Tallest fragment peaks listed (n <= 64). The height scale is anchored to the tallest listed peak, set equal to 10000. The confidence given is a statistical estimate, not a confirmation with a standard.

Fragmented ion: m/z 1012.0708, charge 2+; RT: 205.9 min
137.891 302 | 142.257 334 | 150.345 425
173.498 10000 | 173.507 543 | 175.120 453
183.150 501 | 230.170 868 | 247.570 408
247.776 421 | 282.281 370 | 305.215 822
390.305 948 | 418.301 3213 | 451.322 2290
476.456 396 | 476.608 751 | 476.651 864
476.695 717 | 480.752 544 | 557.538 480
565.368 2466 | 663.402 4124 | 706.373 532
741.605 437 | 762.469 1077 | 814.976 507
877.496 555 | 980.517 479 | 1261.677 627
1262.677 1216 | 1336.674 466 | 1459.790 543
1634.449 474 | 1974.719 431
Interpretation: [TMTpro]-LFPLNQEDVPDK[TMTpro]
Reliability: 0.99
Other possibilities: nothing close
Modifications: a TMTpro tag on the N-terminus and a TMTpro tag on K12; Formula: C80[13C]14H149N17[15N]4O27; Calculated monoisotopic mass: 2022.1283 Da; Mass error: -0.6 ppm; Share of listed intensity explained: 41%; Neutral mass: 2022.127 Da; Order taken from the database: P3-E7, P10-D11
Assignments:
137.891 302 (unknown) | 142.257 334 (unknown) | 150.345 425 (unknown)
173.498 10000 (unknown) | 173.507 543 (unknown) | 175.120 453 (unknown)
183.150 501 (unknown) | 230.170 868 (unknown) | 247.570 408 (unknown)
247.776 421 (unknown) | 282.281 370 (unknown) | 305.215 822 (intact tag)
390.305 948 (a1) | 418.301 3213 (b1) | 451.322 2290 (y1)
476.456 396 (unknown) | 476.608 751 (unknown) | 476.651 864 (unknown)
476.695 717 (unknown) | 480.752 544 (unknown) | 557.538 480 (unknown)
565.368 2466 (b2) | 663.402 4124 (y3) | 706.373 532 (unknown)
741.605 437 (unknown) | 762.469 1077 (y4) | 814.976 507 (unknown)
877.496 555 (y5) | 980.517 479 (unknown) | 1261.677 627 (b8)
1262.677 1216 (unknown) | 1336.674 466 (unknown) | 1459.790 543 (unknown)
1634.449 474 (unknown) | 1974.719 431 (unknown)

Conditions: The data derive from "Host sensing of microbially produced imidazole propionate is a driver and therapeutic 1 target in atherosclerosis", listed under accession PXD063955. The sample was prepared from Mus musculus. Enzymatic digestion was performed using trypsin. Acquisition: HCD on Orbitrap Fusion.